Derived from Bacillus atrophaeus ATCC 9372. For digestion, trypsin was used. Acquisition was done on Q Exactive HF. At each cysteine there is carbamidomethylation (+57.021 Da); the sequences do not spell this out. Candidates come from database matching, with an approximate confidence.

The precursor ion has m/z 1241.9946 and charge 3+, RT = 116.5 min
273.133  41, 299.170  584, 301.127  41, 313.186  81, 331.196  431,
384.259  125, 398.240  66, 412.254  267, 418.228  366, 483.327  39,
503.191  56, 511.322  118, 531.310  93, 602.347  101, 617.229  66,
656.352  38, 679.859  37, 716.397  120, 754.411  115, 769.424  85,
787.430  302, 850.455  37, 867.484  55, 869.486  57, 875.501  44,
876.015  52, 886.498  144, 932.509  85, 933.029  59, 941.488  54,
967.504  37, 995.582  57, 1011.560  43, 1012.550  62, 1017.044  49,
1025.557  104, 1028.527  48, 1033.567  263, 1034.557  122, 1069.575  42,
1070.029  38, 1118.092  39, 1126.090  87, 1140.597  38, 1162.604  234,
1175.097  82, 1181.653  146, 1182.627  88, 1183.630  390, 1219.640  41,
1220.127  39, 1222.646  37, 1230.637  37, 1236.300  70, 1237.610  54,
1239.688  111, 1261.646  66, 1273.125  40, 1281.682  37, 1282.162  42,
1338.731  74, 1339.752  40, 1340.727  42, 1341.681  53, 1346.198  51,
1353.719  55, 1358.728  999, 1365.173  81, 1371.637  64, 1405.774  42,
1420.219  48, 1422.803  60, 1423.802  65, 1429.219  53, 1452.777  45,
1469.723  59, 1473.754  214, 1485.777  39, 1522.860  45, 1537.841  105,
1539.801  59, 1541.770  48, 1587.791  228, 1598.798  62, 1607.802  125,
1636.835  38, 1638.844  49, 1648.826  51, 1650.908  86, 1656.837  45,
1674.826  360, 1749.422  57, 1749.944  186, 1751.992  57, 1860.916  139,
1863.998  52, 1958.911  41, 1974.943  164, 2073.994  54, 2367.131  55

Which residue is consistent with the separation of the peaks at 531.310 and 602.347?
The spacing of 71.037 matches alanine (A), whose residue mass is 71.037.

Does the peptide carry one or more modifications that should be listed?
Negative.

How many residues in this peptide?
Residue count: 34.

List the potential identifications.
{"VQAIVNELKGEKIDIVNWSNDPVEFVANALSPSK": "99%"}

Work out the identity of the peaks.
internal NW-CO = 273.13, b3 = 299.17, internal NW = 301.13, y3-H2O = 313.19, y3 = 331.20, a4 = 384.26, internal AIVN = 398.24, b4 = 412.25, y4 = 418.23, a5 = 483.33, b5 = 511.32, y5 = 531.31, y6 = 602.35, y13++ = 679.86, y7 = 716.40, b7 = 754.41, b14++ = 769.42, y8 = 787.43, b8-NH3 = 850.46, b8 = 867.48, y9-NH3 = 869.49, b16++ = 875.50, y9 = 886.50, b9 = 995.58, b18-NH3++ = 1017.04, b18++ = 1025.56, y19-H2O++ = 1028.53, y10 = 1033.57, b20++ = 1126.09, y11 = 1162.60, b21-NH3++ = 1175.10, b11 = 1181.65, b21++ = 1183.63, precursor-NH3+++ = 1236.30, b23++ = 1281.68, y13-H2O = 1340.73, y13-NH3 = 1341.68, b24++ = 1346.20, y13 = 1358.73, y25++ = 1365.17, y26-H2O++ = 1420.22, y26++ = 1429.22, y14 = 1473.75, y27++ = 1485.78, b14 = 1537.84, y28-NH3++ = 1541.77, y15 = 1587.79, y29-NH3++ = 1598.80, y30++ = 1656.84, y16 = 1674.83, y17 = 1860.92, y18 = 1974.94, y19 = 2073.99

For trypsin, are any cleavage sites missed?
2 left uncut: after K9 and K12.

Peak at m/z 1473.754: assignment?
The peak at m/z 1473.754 is the ion y14, which here means the last 14 residues (DPVEFVANALSPSK), charge 1+.

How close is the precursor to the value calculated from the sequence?
Calc. m/z 1241.9913, error +2.7 ppm.